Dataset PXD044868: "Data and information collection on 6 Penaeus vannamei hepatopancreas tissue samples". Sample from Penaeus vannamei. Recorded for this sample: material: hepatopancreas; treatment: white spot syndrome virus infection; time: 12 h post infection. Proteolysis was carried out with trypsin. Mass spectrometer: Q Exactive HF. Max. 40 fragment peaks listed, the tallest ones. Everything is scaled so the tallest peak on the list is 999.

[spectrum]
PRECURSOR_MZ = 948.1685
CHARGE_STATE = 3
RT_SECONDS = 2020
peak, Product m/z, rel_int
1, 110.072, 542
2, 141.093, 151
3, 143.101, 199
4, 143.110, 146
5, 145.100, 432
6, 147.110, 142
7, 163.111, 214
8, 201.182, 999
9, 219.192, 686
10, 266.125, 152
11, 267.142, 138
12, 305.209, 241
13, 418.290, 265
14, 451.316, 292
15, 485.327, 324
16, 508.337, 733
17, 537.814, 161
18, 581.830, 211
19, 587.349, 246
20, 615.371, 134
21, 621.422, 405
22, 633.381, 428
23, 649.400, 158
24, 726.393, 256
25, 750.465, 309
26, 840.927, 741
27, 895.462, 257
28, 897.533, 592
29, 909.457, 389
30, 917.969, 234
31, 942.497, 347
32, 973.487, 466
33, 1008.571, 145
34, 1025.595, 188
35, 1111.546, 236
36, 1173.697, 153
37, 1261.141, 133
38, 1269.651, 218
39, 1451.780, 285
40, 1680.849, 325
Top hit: [+304.2054]-TSRPGTAVVYDNDHQFEIGK[+304.2054], 0.99
Formula: C111[13C]14H196N34[15N]2O39 | Calculated mass: 2841.4871 Da | Precursor error: -1.2 ppm | Intensity explained: 58% | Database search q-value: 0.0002 | Protein match: transketolase (C7M84_021151, A0A423SA92) | Residues: 477-496
Explained peaks:
Imm-H: 110.072
internal HQ: 266.125
y1: 451.316
y2: 508.337
b8(2+): 537.814
y7(2+): 581.830
b9(2+): 587.349
y3: 621.422
b3: 649.400
b11(2+): 726.393
y4: 750.465
b13(2+): 840.927
y5: 897.533
b14(2+): 909.457
precursor-17(3+): 942.497
b15(2+): 973.487
y6-17: 1008.571
y6: 1025.595
b17(2+): 1111.546
b9: 1173.697
b11: 1451.780
b13: 1680.849